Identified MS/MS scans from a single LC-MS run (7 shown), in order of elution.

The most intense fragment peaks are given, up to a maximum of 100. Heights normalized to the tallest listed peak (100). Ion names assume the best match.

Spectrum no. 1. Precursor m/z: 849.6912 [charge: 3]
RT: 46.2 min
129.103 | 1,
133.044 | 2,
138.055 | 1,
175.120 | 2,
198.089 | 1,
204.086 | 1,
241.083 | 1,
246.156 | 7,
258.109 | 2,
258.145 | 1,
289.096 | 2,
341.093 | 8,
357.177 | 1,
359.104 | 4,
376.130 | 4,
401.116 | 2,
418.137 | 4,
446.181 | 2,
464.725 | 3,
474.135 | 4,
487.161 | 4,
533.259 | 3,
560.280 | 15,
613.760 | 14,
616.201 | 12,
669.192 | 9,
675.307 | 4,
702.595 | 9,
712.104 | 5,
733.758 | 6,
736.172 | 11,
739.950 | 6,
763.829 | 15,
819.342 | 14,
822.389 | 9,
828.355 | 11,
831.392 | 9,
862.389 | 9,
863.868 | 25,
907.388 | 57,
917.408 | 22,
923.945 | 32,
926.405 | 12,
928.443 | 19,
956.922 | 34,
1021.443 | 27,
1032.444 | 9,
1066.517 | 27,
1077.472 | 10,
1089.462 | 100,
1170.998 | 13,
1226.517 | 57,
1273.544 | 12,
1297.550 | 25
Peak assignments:
175.120 y(1) +R
246.156 y(2) +A
560.280 y(5) +QAD
675.307 y(6) +D
917.408 y(9) +AGN
1032.444 y(10) +D
1089.462 y(11) +G
1226.517 y(12) +H
613.760 y(12)^2
1297.550 y(13) +A
763.829 y(16)^2 +SAA
828.355 y(17)^2 +E
863.868 y(18)^2 +A
907.388 y(19)^2 +S
956.922 y(20)^2 +V
1021.443 y(21)^2 +E
819.342 y(17)-H2O^2
359.104 b(3)-H2O
487.161 b(4)-H2O
616.201 b(5)-H2O
258.109 internal QE
258.145 internal VSA
289.096 internal C[Carbamidomethyl]Q
357.177 internal QEV
376.130 internal SC[Carbamidomethyl]Q
418.137 internal C[Carbamidomethyl]QE
133.044 Imm-C(cam)
Likeliest peptide: ESC[Carbamidomethyl]QEVSAESAAAHGDAGNDQADAR at M+1
Certainty: 99%

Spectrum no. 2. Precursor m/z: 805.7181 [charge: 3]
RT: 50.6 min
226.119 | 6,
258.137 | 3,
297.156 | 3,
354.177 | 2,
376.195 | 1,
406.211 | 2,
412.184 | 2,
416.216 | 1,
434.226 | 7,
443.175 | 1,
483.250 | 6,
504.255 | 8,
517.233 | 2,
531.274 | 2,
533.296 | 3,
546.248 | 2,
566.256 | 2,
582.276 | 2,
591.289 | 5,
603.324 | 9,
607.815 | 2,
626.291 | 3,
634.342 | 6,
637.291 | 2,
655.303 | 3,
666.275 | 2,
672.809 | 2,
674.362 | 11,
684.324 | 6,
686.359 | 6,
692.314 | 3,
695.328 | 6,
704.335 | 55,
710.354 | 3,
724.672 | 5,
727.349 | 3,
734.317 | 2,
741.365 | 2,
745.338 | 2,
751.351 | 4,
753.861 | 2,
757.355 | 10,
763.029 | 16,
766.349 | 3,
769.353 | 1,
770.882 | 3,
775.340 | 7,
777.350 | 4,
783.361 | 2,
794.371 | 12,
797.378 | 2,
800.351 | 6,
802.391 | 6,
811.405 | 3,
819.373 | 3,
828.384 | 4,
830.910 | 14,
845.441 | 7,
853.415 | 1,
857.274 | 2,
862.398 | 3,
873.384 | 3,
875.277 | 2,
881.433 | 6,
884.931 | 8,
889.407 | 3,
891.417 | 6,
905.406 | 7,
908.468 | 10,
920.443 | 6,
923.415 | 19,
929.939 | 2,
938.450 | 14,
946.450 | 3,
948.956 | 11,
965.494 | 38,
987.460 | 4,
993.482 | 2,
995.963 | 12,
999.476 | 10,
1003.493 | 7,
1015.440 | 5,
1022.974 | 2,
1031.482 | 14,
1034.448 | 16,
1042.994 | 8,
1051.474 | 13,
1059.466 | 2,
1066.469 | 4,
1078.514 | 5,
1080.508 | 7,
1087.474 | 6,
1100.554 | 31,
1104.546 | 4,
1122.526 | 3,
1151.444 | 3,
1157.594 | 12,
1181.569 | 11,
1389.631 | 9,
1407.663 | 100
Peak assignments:
376.195 y(4)
504.255 y(6) +GA
603.324 y(7) +V
674.362 y(8) +A
811.405 y(9) +H
406.211 y(9)^2
908.468 y(10) +P
965.494 y(11) +G
483.250 y(11)^2
1080.508 y(12) +D
1181.569 y(13) +T
591.289 y(13)^2
1407.663 y(15) +PE
704.335 y(15)^2
753.861 y(16)^2 +V
802.391 y(17)^2 +P
830.910 y(18)^2 +G
881.433 y(19)^2 +T
938.450 y(21)^2 +GG
995.963 y(22)^2 +N[Deamidated]
1031.482 y(23)^2 +A
763.029 y(25)^3 +PQ
226.119 b(3) +GAP
354.177 b(4) +Q
582.276 y(13)-H2O^2
1389.631 y(15)-H2O
695.328 y(15)-H2O^2
929.939 y(21)-NH3^2
987.460 y(22)-NH3^2
1022.974 y(23)-NH3^2
862.398 b(19)-H2O^2
297.156 internal APQ
412.184 internal PQAN[Deamidated]
443.175 internal PETD
Likeliest peptide: GAPQAN[Deamidated]GGTGPVPETDGPHAVGASGGR
Certainty: 90%

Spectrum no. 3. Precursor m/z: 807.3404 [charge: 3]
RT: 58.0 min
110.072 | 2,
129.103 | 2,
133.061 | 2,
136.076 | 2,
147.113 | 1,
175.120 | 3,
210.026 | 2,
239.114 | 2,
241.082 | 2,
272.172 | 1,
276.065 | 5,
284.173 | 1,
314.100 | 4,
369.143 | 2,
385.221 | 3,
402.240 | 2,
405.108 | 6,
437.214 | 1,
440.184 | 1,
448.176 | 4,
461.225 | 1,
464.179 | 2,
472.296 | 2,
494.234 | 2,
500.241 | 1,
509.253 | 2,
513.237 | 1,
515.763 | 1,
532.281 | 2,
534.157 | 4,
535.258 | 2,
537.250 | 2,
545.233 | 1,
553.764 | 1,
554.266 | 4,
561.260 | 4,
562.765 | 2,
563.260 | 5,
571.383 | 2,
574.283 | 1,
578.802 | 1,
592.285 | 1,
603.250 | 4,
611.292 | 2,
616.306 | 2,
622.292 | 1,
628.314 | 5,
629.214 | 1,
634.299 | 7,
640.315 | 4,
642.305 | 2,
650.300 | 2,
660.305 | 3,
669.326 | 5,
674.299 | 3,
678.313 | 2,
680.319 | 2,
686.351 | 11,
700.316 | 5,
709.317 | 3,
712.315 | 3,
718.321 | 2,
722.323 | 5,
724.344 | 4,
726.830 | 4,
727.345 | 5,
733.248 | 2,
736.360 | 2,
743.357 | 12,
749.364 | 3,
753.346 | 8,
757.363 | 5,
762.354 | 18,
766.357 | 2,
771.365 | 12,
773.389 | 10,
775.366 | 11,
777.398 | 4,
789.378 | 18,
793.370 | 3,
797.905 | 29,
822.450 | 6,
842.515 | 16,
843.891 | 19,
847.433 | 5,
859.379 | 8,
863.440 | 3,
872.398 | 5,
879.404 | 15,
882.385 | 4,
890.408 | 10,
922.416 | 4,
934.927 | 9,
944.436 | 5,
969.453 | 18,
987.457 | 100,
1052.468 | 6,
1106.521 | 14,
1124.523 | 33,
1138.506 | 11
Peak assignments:
147.113 y(1) +K
284.173 y(2) +H
385.221 y(3) +T
500.241 y(4) +D
628.314 y(5) +Q
890.408 y(7) +FD
987.457 y(8) +P
494.234 y(8)^2
1124.523 y(9) +H
562.765 y(9)^2
669.326 y(11)^2 +NV
726.830 y(12)^2 +D
762.354 y(13)^2 +A
843.891 y(14)^2 +Y
879.404 y(15)^2 +A
276.065 b(2) +DC[Carbamidomethyl]
405.108 b(3) +E
534.157 b(4) +E
733.248 b(6) +QA
129.103 y(1)-H2O
611.292 y(5)-NH3
872.398 y(7)-H2O
969.453 y(8)-H2O
1106.521 y(9)-H2O
553.764 y(9)-H2O^2
660.305 y(11)-H2O^2
718.321 y(12)-NH3^2
753.346 y(13)-H2O^2
934.927 y(16)-NH3^2
239.114 internal TH
464.179 internal YADN
110.072 Imm-H
136.076 Imm-Y
554.266 y(9)-H2O^2+i
Likeliest peptide: DC[Carbamidomethyl]EEQAYADNVHPFDQDTHK at M+1
Certainty: 99%

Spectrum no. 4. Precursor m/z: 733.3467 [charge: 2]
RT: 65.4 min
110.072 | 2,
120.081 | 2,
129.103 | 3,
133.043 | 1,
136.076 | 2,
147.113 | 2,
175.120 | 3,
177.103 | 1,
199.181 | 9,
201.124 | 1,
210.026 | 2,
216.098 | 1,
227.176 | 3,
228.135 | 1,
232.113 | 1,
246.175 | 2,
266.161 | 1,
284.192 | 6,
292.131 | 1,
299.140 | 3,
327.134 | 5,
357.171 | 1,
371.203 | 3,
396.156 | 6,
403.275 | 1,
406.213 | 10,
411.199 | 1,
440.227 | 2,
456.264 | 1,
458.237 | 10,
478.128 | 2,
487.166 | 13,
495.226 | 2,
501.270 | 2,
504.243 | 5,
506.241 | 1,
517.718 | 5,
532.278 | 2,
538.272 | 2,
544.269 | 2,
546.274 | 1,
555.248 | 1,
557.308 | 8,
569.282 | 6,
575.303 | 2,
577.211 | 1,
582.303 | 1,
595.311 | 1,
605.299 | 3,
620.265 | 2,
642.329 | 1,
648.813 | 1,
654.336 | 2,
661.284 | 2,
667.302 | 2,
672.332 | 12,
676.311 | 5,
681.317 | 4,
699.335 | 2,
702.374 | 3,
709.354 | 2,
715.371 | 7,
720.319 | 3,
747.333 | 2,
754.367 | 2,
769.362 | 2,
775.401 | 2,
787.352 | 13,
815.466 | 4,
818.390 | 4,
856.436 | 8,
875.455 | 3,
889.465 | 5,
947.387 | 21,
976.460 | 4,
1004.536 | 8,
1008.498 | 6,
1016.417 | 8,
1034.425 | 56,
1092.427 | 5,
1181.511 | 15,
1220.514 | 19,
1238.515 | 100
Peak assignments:
147.113 y(1) +K
371.203 y(3) +SH
458.237 y(4) +S
557.308 y(5) +V
672.332 y(6) +D
787.352 y(7) +D
947.387 y(8) +C[Carbamidomethyl]
1034.425 y(9) +S
517.718 y(9)^2
1238.515 y(11) +GF
676.311 y(12)^2 +I
227.176 b(2) +LI
284.192 b(3) +G
1181.511 b(11)
129.103 y(1)-H2O
266.161 y(2)-H2O
440.227 y(4)-H2O
769.362 y(7)-H2O
1016.417 y(9)-H2O
1220.514 y(11)-H2O
667.302 y(12)-H2O^2
199.181 a(2)
292.131 internal GFS
411.199 internal VSSH
478.128 internal SC[Carbamidomethyl]DD
110.072 Imm-H
120.081 Imm-F
133.043 Imm-C(cam)
Likeliest peptide: LIGFSC[Carbamidomethyl]DDVSSHK at M+1
Certainty: 99%

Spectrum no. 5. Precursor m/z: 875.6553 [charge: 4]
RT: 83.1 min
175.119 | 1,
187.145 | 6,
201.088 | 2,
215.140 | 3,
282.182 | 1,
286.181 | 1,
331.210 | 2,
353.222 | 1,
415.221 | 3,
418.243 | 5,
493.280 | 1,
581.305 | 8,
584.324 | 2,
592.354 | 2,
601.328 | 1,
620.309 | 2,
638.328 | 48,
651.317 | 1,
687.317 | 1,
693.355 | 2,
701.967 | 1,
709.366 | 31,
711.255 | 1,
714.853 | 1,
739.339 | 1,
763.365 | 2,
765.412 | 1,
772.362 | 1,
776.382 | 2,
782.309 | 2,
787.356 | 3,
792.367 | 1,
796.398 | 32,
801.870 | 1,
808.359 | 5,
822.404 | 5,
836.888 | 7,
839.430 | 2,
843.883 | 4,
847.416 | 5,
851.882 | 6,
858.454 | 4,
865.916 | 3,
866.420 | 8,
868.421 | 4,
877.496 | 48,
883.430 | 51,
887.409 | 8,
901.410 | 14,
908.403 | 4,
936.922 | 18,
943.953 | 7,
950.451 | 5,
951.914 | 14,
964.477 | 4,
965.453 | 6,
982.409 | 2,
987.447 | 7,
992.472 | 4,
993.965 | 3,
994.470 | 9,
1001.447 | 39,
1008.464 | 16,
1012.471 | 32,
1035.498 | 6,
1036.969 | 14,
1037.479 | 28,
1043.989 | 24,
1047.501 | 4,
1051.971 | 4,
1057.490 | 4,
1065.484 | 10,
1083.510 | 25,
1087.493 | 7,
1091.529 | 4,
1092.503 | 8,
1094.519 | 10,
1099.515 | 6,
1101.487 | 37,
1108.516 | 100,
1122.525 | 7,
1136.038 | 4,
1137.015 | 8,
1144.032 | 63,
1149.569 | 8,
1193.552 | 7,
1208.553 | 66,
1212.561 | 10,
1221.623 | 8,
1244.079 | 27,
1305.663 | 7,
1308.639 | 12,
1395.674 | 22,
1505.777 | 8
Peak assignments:
175.119 y(1) +R
331.210 y(3) +GV
418.243 y(4) +S
581.305 y(5) +Y
638.328 y(6) +G
709.366 y(7) +A
796.398 y(8) +S
883.430 y(9) +S
1012.471 y(10) +E
1083.510 y(11) +A
1212.561 y(12) +E
215.140 b(2) +TL
286.181 b(3) +A
415.221 b(4) +E
601.328 b(6) +VS
964.477 b(9) +PEH
1149.569 b(11) +GQ
1305.663 b(13) +GV
1505.777 b(15) +TV
943.953 b(18)^2 +HDE
1008.464 b(19)^2 +E
1043.989 b(20)^2 +A
1108.516 b(21)^2 +E
739.339 b(21)^3
1144.032 b(22)^2 +A
1208.553 b(23)^2 +E
1244.079 b(24)^2 +A
620.309 y(6)-H2O
994.470 y(10)-H2O
1099.515 b(21)-H2O^2
187.145 a(2)
201.088 internal AE
Likeliest peptide: TLAEVSPEHGQGVTVHDEEAEAEAESSAGYSGVR at M+1
Certainty: 99%

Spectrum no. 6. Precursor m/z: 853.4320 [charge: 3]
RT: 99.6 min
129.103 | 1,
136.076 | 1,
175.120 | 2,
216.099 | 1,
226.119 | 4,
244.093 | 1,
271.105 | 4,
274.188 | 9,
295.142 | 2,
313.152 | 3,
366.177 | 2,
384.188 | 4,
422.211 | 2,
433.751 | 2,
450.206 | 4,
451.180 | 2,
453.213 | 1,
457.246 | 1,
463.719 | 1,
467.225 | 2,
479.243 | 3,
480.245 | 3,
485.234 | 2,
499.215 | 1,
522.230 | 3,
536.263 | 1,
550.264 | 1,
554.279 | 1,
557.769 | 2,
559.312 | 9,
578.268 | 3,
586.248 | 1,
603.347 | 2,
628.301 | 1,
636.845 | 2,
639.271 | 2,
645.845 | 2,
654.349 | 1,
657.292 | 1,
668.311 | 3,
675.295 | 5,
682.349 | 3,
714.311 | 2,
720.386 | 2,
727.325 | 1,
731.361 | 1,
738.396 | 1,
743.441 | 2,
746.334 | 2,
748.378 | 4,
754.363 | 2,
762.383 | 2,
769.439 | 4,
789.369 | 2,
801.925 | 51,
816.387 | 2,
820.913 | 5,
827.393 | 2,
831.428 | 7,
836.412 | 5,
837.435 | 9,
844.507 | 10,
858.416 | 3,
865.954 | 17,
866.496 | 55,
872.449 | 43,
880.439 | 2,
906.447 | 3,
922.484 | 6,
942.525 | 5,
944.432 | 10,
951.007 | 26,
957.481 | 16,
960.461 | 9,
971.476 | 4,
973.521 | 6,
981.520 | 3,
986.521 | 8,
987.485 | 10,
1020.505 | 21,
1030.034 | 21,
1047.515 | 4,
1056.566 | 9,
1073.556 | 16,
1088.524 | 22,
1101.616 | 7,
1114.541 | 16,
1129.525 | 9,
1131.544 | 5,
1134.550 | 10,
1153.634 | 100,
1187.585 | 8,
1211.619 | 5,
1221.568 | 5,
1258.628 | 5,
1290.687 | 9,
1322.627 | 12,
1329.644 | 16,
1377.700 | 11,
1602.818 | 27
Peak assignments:
175.120 y(1) +R
274.188 y(2) +V
743.441 y(7)
942.525 y(10) +AGA
1056.566 y(11) +N
1153.634 y(12) +P
1290.687 y(13) +H
645.845 y(13)^2
1377.700 y(14) +S
1602.818 y(17) +PGA
801.925 y(17)^2
837.435 y(18)^2 +A
865.954 y(19)^2 +G
922.484 y(20)^2 +L
951.007 y(21)^2 +G
986.521 y(22)^2 +A
1030.034 y(23)^2 +S
499.215 b(5)
586.248 b(6) +S
657.292 b(7) +A
714.311 b(8) +G
827.393 b(9) +L
636.845 y(13)-H2O^2
639.271 b(7)-H2O
216.099 internal QS
226.119 internal PQ
295.142 internal SPQ-H2O
313.152 internal SPQ
384.188 internal ASPQ
Likeliest peptide: DASPQSAGLGAPGASHPNAGAGLALDVR at M+1
Certainty: 99%

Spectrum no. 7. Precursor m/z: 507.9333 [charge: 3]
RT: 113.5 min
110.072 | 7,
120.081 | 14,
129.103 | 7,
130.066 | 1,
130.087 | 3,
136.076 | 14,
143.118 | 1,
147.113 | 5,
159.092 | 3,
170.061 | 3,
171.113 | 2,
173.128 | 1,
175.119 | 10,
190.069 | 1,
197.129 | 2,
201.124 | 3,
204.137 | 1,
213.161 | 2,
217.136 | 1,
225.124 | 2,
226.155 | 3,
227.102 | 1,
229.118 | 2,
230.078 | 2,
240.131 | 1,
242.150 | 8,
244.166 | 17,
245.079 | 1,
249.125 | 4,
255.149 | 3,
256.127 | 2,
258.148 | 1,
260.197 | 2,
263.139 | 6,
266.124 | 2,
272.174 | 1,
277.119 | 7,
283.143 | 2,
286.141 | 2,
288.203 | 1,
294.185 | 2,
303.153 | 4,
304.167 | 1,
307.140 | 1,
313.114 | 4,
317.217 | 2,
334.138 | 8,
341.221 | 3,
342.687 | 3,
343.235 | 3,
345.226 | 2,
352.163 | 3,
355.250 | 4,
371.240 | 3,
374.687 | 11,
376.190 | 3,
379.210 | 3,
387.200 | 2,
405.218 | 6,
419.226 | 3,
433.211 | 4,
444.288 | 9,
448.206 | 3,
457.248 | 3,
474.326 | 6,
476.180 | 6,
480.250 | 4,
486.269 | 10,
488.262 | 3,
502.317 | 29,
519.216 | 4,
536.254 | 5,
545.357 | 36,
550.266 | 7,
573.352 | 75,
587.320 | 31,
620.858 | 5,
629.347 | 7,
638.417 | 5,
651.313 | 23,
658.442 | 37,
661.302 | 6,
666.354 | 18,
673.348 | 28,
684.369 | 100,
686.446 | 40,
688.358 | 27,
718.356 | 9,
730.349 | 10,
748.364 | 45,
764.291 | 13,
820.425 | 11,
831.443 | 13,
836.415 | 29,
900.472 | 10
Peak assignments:
175.119 y(1) +R
550.266 y(4) +M[Oxidation]VE
651.313 y(5) +T
748.364 y(6) +P
374.687 y(6)^2
242.150 b(2) +LQ
341.221 b(3) +V
486.269 y(4)-CH4SO
587.320 y(5)-CH4SO
684.369 y(6)-CH4SO
342.687 y(6)-CH4SO^2
225.124 b(2)-NH3
120.081 Imm-F
Likeliest peptide: LQVFEGVPTM[Oxidation]VER at M+1
Certainty: 99%

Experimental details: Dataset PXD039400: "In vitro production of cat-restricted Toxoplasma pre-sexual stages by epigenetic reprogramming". Organisms in this study: Homo sapiens and Toxoplasma gondii RH. Recorded for this sample: strain: RH AP2XII-1 mAID / AP2XI-2 mAID; material: infected human foreskin fibroblast cells; genotype: AP2XII-1 and AP2XI-2 conditional double knockdown (auxin-inducible degron); treatment: indole-3-acetic acid (AP2 depletion); time: 48 h; medium: DMEM with 10% fetal bovine serum. Protein cleavage by trypsin. The measurements were made on Q Exactive HF.